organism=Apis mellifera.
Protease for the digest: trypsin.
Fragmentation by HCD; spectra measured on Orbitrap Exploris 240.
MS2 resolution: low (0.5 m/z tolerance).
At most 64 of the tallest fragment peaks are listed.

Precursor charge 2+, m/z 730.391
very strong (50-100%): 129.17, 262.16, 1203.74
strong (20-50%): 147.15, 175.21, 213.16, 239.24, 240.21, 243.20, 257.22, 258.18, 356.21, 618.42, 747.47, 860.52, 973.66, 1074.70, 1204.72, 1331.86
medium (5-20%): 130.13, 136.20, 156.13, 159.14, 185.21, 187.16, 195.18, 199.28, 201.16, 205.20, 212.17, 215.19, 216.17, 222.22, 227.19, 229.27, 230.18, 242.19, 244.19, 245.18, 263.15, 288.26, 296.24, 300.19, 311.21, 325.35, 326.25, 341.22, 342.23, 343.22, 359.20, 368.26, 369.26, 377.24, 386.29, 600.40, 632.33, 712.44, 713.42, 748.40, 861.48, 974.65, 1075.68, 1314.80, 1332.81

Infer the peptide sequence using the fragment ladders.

Taking the precursor at m/z 730.391 with its charge of 2+, we get a neutral mass of 1458.767 Da.

Reading the y ions from the C-terminus, with water plus a proton (19.018) as the start:
y1 175.21: +156.19 = R
y2 262.16: +86.95 = S
y3 377.24: +115.08 = D
y5 618.42: +241.18 = a gap (could be K/Q + L/I, in either order)
y6 747.47: +129.05 = E
y7 860.52: +113.05 = L/I
y8 973.66: +113.14 = L/I
y9 1074.70: +101.04 = T
y10 1203.74: +129.04 = E
y11 1331.86: +128.12 = K/Q
Step from the last y ion to MH+: 127.91 = K/Q

b fragments, read from the N-terminus, starting with one proton (1.007):
b2 257.22: +256.21 = maybe K/Q + K/Q
b3 386.29: +129.07 = E
b5 600.40: +214.11 = a gap (could be D + V, or L/I + T, in either order)

Combined: (K/Q)(K/Q)ETLLE(241.18 Da)DSR. These steps give only the mass of each gap. L = Leu or Ile.

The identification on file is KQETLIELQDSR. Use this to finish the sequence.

LQ accounts for the 241.18 gap (calc. 241.143).
Total: 1458.768 Da calculated, 1458.767 Da from the precursor.

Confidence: firm, 99%
Assigned peaks: [(175.21, "y1"), (229.27, "a2"), (239.24, "b2-H2O"), (240.21, "b2-NH3"), (257.22, "b2"), (262.16, "y2"), (368.26, "b3-H2O"), (377.24, "y3"), (386.29, "b3"), (600.40, "b5"), (618.42, "y5"), (747.47, "y6"), (748.40, "y6 isotope"), (860.52, "y7"), (861.48, "y7 isotope"), (973.66, "y8"), (974.65, "y8 isotope"), (1074.70, "y9"), (1075.68, "y9 isotope"), (1203.74, "y10"), (1204.72, "y10 isotope"), (1331.86, "y11"), (1332.81, "y11 isotope")]